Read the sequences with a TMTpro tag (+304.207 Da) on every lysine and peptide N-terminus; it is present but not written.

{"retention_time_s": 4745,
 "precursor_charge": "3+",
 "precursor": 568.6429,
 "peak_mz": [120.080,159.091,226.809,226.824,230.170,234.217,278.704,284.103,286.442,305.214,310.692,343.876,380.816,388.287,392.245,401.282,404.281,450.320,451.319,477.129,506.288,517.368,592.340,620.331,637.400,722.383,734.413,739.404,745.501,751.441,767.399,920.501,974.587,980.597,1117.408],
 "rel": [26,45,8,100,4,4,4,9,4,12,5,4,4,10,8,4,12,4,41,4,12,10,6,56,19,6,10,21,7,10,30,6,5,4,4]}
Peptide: SNNFWNWK
Match confidence: 0.99
Mods: only the fixed ones
Mass error: -0.5 ppm
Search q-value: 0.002
Order not shown by the fragments: none
Peak labels: 620.331 -> b3 | 159.091 -> imm W | 451.319 -> y1 | 767.399 -> b4 | 120.080 -> imm F | 739.404 -> a4 | 637.400 -> y2 | 506.288 -> b2 | 305.214 -> cleaved tag | 734.413 -> y3-NH3 | 751.441 -> y3 | 392.245 -> b1 | 920.501 -> y4-NH3 | 592.340 -> a3 | 310.692 -> y2-NH3^2+

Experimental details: Derived from Bdellovibrio bacteriovorus HD100. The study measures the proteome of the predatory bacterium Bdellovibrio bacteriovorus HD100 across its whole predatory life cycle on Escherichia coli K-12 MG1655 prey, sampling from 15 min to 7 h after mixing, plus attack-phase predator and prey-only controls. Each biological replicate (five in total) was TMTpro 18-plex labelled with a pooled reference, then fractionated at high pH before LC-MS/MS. Conditions of this sample: strain: HD100 and K-12 MG1655; material: cell pellet; genotype: wild type; medium: Ca/HEPES buffer. Protease for the digest: trypsin. Instrument | Orbitrap Fusion Lumos.